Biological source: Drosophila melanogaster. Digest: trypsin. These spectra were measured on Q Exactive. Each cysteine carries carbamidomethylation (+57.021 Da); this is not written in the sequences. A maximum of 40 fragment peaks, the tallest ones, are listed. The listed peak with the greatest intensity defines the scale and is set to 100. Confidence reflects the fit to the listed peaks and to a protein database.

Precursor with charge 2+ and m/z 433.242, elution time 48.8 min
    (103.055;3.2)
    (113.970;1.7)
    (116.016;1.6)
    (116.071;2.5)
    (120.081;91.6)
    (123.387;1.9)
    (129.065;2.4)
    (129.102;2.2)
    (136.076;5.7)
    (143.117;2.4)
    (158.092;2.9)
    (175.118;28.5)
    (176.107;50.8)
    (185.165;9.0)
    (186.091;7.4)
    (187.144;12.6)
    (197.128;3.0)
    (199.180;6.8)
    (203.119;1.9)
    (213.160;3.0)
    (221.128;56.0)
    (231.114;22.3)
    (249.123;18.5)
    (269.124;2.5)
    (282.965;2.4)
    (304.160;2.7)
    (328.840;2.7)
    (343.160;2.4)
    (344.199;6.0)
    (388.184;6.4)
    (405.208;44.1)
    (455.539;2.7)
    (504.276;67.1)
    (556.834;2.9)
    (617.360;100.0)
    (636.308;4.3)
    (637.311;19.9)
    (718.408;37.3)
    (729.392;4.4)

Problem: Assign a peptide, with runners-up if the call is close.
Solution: FTLVTER
Reliability: 99%

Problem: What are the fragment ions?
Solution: 175.118: y1 +R, 304.160: y2 +E, 405.208: y3 +T, 504.276: y4 +V, 617.360: y5 +L, 718.408: y6 +T, 249.123: b2 +FT, 158.092: y1-NH3, 388.184: y3-NH3, 231.114: b2-H2O, 344.199: b3-H2O, 221.128: a2, 185.165: internal LV-CO, 213.160: internal LV, 120.081: imm F

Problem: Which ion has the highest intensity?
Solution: Ion y5 is the peak at m/z 617.360: the last 5 residues (LVTER), charge 1+.

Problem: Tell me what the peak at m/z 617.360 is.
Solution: That's y5 at m/z 617.360, in other words the last 5 residues (LVTER), charge 1+.

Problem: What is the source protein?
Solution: Uncharacterized protein (Dmel\CG13786, Q9VM30), residues 131 to 137 (not unique: other genes encoding it, 1).

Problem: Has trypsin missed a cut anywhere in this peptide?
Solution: No missed sites.